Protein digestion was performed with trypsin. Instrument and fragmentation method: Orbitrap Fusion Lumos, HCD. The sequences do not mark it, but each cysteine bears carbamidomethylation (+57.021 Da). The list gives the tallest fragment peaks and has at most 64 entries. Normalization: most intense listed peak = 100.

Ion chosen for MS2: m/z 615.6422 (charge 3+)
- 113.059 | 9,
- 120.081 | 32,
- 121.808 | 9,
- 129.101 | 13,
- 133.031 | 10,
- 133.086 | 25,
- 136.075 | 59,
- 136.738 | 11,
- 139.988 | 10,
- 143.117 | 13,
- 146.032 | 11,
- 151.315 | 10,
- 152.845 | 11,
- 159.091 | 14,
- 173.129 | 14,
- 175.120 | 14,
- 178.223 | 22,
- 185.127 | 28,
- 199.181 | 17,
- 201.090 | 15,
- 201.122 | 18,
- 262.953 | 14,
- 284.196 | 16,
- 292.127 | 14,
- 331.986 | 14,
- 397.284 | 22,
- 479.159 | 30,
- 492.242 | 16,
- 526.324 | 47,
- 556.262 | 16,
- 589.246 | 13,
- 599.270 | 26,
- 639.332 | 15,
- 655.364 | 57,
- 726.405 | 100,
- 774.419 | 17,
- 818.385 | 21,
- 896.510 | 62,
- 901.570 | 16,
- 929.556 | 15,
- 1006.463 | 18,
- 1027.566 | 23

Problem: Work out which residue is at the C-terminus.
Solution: R (arginine).

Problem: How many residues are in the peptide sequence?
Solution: Residue count: 15.

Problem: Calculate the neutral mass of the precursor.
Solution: Evaluating 3 × (m/z − 1.00728) gives 1843.905 Da.

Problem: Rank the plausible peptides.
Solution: YSLQYYMGLAEELVR(+10) (99%)

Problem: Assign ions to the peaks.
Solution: 136.08 (Y immonium), 173.13 (SL-CO internal), 185.13 (y1), 201.09 (AE internal), 201.12 (SL internal), 284.20 (y2), 397.28 (y3), 492.24 (b4), 526.32 (y4), 655.36 (y5), 726.41 (y6), 818.39 (b6), 896.51 (y8), 1027.57 (y9)

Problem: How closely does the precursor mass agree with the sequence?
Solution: theoretical_mz=615.6424; error=-0.3 ppm.